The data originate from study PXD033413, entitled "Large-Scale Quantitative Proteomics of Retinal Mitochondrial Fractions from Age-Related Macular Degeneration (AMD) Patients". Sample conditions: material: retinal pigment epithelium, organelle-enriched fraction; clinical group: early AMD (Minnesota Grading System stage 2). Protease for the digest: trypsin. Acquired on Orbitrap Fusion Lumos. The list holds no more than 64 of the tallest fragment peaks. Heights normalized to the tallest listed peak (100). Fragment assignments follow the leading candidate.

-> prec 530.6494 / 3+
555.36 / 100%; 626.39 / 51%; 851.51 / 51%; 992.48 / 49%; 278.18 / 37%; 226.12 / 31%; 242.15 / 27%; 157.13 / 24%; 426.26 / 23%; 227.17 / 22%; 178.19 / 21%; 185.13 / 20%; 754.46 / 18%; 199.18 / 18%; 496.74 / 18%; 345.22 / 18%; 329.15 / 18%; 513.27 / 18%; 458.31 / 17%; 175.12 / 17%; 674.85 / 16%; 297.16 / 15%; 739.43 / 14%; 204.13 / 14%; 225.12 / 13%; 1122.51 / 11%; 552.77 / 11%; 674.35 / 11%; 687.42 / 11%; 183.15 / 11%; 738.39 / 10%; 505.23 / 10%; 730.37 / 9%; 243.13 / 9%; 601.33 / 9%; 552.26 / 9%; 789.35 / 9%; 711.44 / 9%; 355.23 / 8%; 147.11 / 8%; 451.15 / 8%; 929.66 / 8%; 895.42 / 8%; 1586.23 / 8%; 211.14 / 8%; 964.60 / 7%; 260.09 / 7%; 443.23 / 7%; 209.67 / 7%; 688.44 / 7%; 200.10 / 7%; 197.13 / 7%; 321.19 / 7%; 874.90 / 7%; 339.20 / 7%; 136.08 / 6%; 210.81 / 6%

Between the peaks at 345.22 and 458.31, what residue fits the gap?
The match is leucine or isoleucine (L/I): gap 113.09, residue mass 113.08.

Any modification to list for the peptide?
No modifications to list.

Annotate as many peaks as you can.
y1: 175.12
y3: 345.22
y4: 458.31
y5: 555.36
y5^2: 278.18
y6: 626.39
y7: 754.46
y8: 851.51
y8^2: 426.26
b2: 185.13
b5: 513.27
a2: 157.13
int(LP-CO): 183.15
int(IL-CO): 199.18
int(AQ): 200.10
int(LP): 211.14
int(EI-H2O): 225.12
int(PQ): 226.12
int(IL): 227.17
int(EI): 243.13
int(PQA): 297.16
int(AQE): 329.15
int(LPQ): 339.20

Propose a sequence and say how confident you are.
ALAQEILPQAPIAVR
How sure: firm

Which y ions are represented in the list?
y1, y3, y4, y5, y6, y7 and y8.